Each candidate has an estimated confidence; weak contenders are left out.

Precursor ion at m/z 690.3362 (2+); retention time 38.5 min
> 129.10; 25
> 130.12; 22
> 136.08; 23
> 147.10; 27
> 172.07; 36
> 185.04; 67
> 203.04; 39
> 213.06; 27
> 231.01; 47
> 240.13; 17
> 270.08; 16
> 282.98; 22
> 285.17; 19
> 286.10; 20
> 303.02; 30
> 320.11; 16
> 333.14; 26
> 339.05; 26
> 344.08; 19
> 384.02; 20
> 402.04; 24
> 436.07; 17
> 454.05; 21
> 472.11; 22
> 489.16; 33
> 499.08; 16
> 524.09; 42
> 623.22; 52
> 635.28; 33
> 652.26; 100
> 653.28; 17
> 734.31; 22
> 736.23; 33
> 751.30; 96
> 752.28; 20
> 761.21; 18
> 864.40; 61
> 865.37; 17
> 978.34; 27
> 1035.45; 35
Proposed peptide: DDNGNLVYRGEK
Match confidence: high, 99%
PTMs: none
Molecular formula: C57H90N18O22
Monoisotopic mass: 1378.6477 Da
Precursor mass error: +7.3 ppm
Bonds covered: 9 of 11
Assigned peaks: 652.26 y5, 751.30 y6, 864.40 y7, 231.01 b2, 524.09 b9^2+, 203.04 a2, 1035.45 y9, 635.28 y5-NH3, 489.16 y4, 978.34 y8, 213.06 b2-H2O, 147.10 y1, 333.14 y3, 129.10 y1-H2O, 402.04 b4, 136.08 imm. Y, 734.31 y6-NH3, 472.11 y4-NH3, 384.02 b4-H2O, 752.28 y6 isotope, 653.28 y5 isotope, 865.37 y7 isotope, 499.08 b5-NH3

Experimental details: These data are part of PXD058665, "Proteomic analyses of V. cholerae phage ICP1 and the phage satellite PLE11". The study covers Vibrio cholerae O1 biovar El Tor str. N16961 and Vibrio phage ICP1_2006_E. Sample conditions: strain: ICP1_2006_Dha_E deltaCRISPR deltacas2-3; material: purified ICP1 virions; genotype: PLE-negative host; treatment: infection with ICP1_2006_Dha_E deltaCRISPR deltacas2-3 at MOI 2.5. The proteins had been digested by trypsin. Spectra from Orbitrap Fusion Lumos, fragmentation method HCD. The fragment scans are low resolution (about ±0.5 m/z).